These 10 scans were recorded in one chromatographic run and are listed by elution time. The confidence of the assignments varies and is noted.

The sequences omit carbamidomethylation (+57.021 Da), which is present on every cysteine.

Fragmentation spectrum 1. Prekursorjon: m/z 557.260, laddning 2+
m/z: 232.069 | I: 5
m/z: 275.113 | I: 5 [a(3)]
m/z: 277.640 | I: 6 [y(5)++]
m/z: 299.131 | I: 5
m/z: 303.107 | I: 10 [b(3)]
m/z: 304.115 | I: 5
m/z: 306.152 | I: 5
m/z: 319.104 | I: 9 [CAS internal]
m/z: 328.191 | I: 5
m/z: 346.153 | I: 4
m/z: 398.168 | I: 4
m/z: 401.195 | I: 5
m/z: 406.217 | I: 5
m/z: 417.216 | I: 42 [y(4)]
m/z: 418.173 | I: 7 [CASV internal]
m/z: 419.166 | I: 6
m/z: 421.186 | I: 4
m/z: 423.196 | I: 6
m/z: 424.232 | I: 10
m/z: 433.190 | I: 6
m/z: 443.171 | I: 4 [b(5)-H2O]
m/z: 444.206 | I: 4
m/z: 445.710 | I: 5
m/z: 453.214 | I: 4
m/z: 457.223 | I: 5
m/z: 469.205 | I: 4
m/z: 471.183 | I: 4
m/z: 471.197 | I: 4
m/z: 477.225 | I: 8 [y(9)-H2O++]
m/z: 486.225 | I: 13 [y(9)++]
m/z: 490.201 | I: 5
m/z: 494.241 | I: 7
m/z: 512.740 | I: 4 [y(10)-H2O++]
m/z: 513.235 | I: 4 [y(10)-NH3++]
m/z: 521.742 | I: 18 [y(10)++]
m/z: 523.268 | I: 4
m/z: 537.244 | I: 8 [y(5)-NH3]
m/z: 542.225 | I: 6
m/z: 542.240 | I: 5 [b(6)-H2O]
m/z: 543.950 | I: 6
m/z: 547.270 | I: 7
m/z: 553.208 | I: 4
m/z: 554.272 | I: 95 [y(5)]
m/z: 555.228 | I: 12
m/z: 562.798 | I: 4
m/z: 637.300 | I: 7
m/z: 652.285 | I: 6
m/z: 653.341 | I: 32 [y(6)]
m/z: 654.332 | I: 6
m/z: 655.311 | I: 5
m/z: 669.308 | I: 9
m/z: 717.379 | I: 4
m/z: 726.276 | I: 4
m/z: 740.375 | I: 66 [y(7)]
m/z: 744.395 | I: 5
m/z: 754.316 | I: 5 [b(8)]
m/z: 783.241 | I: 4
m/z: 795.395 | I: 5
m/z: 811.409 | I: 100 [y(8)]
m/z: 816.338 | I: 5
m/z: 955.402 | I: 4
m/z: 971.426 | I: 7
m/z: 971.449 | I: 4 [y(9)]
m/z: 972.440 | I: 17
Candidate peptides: {"AACASVHGANR": "99%"}

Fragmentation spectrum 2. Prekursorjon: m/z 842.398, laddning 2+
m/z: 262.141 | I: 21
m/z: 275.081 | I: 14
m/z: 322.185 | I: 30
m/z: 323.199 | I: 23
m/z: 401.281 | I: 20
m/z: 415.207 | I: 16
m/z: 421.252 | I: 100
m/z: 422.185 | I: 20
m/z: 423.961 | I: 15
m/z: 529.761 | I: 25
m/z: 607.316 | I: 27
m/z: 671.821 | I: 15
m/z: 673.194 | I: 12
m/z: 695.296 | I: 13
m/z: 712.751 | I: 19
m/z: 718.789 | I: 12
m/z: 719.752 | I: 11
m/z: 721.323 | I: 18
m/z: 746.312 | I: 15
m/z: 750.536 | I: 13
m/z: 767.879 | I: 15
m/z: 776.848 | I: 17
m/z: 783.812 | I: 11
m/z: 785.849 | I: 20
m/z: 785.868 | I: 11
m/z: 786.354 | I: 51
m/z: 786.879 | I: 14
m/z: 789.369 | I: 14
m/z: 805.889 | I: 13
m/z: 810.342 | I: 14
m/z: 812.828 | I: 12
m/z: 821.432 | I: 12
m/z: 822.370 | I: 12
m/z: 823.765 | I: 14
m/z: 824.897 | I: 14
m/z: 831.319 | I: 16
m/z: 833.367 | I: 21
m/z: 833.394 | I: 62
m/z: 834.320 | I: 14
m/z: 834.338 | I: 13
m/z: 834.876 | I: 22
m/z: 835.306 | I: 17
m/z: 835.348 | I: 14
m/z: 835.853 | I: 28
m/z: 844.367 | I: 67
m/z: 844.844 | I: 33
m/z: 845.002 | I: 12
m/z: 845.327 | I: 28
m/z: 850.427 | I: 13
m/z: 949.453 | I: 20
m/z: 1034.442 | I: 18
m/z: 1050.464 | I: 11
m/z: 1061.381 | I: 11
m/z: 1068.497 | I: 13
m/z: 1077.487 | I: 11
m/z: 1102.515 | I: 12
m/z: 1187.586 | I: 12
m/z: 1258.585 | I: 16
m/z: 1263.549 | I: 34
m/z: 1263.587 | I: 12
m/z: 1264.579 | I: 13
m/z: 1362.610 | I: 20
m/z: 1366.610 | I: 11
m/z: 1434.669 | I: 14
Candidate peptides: no peptide assigned

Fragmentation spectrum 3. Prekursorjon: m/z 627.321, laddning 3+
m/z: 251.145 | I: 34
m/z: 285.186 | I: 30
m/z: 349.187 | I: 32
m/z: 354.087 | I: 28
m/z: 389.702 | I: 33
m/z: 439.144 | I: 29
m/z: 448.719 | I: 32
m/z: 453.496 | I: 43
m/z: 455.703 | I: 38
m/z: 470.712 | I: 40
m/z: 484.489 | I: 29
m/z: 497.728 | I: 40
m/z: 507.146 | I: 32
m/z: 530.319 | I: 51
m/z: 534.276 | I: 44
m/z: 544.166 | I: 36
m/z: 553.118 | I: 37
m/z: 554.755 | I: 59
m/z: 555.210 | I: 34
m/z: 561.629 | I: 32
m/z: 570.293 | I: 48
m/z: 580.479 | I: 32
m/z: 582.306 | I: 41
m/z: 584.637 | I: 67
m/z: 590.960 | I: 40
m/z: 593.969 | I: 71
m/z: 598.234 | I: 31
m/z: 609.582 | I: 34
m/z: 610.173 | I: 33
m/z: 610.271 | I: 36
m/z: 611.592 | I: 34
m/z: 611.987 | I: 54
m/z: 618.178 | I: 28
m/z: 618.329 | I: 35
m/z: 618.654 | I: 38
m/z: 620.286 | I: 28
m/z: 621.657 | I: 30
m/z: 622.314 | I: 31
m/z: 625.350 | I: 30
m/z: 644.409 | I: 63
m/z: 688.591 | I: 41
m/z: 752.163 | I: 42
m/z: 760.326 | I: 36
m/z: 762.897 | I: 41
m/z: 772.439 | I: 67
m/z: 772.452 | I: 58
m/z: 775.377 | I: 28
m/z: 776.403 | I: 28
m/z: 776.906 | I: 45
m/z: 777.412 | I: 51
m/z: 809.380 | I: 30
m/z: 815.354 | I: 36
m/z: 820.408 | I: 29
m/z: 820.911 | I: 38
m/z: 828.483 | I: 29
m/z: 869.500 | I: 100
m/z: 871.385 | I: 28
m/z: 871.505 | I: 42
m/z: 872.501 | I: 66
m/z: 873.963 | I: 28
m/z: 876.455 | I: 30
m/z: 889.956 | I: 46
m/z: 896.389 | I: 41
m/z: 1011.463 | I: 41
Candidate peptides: no reliable match

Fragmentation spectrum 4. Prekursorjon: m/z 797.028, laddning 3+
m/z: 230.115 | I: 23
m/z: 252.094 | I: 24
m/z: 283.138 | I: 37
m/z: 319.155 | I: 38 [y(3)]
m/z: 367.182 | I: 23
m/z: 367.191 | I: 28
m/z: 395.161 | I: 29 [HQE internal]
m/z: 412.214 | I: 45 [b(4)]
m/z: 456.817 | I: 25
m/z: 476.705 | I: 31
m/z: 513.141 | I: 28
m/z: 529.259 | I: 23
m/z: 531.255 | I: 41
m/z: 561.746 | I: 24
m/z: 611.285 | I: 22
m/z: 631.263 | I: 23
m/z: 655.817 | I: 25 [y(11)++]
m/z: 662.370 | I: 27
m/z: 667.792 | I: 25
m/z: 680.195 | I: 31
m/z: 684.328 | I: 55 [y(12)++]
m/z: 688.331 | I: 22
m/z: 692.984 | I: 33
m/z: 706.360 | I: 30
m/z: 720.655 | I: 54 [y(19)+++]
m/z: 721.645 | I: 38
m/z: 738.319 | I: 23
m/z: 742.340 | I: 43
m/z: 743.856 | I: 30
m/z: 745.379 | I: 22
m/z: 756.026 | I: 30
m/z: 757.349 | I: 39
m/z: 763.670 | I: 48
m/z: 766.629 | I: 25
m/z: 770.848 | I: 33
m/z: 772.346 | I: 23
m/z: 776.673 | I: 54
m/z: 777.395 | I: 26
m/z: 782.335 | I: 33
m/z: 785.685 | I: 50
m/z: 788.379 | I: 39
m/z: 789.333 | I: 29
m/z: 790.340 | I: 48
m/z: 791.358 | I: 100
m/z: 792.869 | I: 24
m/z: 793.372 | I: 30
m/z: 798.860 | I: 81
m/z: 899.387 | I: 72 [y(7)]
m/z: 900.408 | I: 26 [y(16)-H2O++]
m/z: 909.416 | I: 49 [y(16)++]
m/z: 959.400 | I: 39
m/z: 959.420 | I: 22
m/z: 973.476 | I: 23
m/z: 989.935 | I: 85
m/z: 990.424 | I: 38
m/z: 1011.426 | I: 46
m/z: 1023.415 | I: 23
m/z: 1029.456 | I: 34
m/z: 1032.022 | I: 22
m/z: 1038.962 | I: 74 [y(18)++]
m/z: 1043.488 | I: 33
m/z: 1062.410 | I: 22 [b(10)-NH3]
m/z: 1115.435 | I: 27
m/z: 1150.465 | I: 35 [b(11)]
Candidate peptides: {"TQT[Dehydrated]VCSFTDGALVQHQEWDGK": "20%", "T[Dehydrated]QTVCSFTDGALVQHQEWDGK": "5%"}
The doubt is over which residue is modified.

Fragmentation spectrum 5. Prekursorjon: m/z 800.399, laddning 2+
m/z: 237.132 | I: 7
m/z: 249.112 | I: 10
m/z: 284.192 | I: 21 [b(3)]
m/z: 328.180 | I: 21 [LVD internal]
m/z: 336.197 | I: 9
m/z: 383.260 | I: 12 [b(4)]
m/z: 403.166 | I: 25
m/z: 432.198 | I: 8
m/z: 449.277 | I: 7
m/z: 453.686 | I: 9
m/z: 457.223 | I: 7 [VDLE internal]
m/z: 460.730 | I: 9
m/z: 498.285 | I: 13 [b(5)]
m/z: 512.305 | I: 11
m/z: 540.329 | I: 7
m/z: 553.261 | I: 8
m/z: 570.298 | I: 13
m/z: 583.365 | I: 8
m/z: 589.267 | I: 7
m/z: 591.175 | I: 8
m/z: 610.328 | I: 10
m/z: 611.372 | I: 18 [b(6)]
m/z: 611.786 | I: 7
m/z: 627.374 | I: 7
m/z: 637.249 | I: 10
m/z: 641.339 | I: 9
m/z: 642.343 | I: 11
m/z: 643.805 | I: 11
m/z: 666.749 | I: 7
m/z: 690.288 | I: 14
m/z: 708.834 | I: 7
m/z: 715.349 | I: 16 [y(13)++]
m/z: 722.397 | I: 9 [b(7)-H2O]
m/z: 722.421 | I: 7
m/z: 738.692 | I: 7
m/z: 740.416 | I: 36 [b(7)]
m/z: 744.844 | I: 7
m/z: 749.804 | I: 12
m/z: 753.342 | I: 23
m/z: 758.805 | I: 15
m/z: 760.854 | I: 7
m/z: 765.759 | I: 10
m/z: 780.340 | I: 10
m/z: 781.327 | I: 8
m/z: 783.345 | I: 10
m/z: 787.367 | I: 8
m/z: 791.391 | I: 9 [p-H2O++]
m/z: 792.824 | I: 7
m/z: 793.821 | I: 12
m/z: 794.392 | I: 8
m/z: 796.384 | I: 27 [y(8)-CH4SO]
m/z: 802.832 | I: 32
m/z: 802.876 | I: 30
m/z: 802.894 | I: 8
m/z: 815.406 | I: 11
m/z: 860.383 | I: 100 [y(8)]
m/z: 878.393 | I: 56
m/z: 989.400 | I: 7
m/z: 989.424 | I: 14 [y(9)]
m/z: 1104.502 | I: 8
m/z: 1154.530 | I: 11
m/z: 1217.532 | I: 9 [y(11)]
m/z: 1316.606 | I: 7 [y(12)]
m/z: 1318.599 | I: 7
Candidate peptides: {"AVLVDLEPGT[Dehydrated]M[Oxidation]DSVR": "15%", "AVLVDLEPGTM[Oxidation]DS[Dehydrated]VR": "10%", "AVLVDLEPGTM[Oxidation]D[Dehydrated]SVR": "10%"}
The doubt is over which residue is modified.

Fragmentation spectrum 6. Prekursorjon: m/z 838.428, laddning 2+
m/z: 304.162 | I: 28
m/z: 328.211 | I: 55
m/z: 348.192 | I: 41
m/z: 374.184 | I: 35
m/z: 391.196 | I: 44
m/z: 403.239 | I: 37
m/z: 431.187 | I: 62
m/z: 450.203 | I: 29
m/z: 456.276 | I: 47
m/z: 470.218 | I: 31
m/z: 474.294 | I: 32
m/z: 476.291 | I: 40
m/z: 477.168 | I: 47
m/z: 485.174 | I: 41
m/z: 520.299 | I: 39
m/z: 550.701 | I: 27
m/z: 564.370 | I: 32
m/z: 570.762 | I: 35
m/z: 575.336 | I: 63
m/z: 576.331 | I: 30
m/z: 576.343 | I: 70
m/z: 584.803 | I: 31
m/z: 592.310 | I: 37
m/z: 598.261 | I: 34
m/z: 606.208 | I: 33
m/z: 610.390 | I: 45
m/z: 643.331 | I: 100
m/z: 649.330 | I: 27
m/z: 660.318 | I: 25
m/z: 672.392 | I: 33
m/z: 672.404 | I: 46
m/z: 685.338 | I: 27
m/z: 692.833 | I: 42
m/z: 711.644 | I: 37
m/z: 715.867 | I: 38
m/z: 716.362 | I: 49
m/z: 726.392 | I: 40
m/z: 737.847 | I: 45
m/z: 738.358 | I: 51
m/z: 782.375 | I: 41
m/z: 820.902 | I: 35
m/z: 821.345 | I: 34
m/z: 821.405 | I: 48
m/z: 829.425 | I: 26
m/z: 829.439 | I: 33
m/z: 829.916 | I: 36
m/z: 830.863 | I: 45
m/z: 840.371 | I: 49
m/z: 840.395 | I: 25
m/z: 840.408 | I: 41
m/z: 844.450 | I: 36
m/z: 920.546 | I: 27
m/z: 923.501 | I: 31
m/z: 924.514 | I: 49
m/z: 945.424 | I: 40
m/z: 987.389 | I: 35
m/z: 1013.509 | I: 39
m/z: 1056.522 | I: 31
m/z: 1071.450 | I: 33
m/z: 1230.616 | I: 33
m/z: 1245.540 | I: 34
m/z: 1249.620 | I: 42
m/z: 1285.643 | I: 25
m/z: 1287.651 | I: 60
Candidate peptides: no reliable match

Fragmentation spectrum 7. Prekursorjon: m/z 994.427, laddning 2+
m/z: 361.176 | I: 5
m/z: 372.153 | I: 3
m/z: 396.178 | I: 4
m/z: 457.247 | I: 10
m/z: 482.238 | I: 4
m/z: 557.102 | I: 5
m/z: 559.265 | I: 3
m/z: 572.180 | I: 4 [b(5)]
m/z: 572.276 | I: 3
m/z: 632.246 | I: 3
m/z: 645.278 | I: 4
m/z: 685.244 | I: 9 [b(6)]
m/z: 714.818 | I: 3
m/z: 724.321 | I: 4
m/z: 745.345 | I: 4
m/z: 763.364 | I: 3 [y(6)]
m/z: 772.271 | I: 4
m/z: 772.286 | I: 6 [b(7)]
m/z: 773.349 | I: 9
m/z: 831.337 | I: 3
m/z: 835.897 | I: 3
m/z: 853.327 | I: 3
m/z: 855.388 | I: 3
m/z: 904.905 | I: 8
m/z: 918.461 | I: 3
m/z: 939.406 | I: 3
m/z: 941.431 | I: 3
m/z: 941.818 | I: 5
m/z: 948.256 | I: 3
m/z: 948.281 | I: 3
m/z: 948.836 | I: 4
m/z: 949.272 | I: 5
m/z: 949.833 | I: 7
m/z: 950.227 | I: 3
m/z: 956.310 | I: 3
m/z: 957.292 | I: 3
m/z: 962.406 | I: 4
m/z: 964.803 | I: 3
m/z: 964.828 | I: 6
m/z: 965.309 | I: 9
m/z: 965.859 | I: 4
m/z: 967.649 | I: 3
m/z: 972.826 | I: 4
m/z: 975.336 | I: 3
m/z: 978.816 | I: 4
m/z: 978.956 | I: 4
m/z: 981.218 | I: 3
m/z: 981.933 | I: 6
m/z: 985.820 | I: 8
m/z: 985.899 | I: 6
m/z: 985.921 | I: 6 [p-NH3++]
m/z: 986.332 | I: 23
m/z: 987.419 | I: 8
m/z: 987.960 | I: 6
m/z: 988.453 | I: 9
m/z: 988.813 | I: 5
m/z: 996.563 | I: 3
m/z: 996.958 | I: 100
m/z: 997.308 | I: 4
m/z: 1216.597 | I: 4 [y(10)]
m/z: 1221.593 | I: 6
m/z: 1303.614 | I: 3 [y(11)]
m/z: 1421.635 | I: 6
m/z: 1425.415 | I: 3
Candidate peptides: {"CCHGGLSPDLQSMEQIR": "30%"}

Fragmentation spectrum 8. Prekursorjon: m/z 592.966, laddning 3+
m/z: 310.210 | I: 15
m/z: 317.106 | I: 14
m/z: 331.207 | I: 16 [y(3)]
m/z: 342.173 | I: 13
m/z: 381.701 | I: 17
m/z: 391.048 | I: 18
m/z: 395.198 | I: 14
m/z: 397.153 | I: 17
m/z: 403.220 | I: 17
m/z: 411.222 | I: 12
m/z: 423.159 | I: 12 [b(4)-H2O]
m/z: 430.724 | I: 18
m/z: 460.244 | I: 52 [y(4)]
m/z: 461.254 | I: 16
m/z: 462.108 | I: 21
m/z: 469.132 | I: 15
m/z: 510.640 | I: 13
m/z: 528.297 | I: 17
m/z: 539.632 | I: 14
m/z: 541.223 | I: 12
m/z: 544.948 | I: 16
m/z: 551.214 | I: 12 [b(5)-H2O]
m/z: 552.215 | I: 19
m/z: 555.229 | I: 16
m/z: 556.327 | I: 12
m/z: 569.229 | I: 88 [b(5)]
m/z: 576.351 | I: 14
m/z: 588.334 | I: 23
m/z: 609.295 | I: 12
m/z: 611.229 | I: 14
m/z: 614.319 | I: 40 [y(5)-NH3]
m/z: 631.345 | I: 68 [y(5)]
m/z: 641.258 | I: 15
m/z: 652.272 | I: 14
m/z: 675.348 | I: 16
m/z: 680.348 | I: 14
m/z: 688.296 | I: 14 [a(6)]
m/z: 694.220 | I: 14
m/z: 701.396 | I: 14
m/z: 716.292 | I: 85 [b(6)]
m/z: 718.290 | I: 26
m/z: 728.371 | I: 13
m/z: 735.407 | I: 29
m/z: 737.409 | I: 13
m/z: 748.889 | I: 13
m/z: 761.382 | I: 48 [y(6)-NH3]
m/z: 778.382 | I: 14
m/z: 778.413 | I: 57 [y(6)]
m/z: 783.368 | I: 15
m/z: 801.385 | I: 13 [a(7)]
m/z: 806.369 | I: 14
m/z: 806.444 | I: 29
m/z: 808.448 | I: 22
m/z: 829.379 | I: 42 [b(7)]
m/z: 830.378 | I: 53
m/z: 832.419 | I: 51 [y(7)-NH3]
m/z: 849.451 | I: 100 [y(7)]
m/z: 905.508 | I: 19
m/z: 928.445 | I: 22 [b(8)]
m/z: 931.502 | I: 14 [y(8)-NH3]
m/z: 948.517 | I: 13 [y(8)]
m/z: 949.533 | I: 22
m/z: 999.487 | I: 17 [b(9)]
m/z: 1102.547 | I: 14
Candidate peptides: {"THSDQFLVAFK[Carbamyl]EVGR": "90%"}

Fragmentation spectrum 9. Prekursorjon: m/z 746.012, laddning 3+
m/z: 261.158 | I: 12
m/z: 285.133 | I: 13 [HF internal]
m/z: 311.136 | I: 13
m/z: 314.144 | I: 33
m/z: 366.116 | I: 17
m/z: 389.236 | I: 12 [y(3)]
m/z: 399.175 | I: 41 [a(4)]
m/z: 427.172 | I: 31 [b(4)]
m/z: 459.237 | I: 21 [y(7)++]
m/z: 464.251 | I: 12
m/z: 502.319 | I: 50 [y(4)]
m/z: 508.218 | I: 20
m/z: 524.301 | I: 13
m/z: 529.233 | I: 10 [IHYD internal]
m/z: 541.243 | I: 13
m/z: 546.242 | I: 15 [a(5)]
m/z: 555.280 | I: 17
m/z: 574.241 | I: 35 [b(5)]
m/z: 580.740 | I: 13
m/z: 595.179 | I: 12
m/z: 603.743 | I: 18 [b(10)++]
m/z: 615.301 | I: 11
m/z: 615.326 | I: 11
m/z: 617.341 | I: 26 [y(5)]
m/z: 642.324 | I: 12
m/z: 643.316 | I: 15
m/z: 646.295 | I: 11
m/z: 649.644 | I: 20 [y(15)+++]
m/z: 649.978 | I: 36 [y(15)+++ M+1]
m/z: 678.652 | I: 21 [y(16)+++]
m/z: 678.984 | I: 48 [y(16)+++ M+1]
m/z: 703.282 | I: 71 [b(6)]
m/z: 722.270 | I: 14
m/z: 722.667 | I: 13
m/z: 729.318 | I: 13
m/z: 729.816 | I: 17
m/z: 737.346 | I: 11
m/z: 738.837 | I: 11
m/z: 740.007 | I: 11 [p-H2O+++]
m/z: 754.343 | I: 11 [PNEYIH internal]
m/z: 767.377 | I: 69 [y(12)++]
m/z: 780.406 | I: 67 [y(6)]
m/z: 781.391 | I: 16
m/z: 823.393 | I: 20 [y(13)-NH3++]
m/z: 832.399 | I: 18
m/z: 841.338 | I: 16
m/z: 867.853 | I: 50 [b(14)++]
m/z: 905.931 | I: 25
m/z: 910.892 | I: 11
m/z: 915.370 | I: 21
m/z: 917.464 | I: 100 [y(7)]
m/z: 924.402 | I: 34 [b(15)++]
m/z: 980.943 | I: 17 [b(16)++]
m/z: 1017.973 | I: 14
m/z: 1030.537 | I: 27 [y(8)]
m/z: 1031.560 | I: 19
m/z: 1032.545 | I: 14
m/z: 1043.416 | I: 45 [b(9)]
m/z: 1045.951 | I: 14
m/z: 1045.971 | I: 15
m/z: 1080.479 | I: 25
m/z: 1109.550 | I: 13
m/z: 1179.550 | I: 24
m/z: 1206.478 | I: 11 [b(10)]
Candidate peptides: {"AMSHFEPNEYIHYDLLEK": "99%"}

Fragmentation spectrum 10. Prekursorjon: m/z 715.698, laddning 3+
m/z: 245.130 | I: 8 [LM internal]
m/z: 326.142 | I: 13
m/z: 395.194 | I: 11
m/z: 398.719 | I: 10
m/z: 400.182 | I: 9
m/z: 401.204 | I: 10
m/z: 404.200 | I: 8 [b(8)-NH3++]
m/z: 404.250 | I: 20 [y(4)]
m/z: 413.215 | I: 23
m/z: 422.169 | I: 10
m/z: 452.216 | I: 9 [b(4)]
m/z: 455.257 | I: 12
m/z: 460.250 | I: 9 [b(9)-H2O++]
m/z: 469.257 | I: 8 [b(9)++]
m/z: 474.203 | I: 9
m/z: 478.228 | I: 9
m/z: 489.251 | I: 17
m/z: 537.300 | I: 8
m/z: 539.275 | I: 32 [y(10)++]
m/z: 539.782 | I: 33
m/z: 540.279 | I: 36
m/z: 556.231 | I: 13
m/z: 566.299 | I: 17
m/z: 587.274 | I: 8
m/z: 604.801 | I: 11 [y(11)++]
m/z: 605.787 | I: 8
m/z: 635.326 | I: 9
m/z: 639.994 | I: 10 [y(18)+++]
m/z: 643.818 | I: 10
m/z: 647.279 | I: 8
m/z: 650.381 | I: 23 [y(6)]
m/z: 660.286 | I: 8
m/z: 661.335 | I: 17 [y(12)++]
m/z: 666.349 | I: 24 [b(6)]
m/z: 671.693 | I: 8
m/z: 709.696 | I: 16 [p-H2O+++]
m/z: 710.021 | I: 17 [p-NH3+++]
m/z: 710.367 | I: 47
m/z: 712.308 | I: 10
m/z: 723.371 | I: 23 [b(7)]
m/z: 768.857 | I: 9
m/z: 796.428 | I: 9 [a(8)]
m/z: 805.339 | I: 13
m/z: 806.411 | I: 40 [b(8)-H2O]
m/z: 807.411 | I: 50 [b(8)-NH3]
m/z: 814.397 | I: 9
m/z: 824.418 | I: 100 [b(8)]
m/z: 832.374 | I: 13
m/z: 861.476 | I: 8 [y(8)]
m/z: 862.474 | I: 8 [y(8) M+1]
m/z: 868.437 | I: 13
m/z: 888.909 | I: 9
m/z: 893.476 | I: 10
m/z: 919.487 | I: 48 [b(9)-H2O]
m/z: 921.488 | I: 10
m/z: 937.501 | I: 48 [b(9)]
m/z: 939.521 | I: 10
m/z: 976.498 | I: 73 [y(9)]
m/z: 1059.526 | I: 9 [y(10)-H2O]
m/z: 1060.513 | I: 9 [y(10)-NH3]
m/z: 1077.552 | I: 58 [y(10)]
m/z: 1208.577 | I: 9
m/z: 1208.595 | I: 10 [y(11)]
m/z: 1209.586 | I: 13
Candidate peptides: {"NLHSITGTLMTDT[Dehydrated]QFVSAVK": "70%", "NLHSITGTLMTD[Dehydrated]TQFVSAVK": "15%"}
The doubt is over which residue is modified.

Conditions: The study asks how antifreeze protein III (AFP III) protects cynomolgus macaque sperm during cryopreservation. Sperm proteomes of three groups were compared: fresh sperm, sperm frozen-thawed without AFP III, and sperm frozen-thawed with 0.1 µg/ml AFP III. Washed sperm were sonicated in lysis buffer, and protein was quantified by BCA and digested with trypsin. Peptides were separated on a 25 cm C18 column with a nanoElute UHPLC and analysed label-free on a timsTOF Pro in PASEF mode. Experimental condition: organism: Macaca fascicularis; material: sperm. Enzyme used for proteolysis: trypsin. Instrument = timsTOF Pro.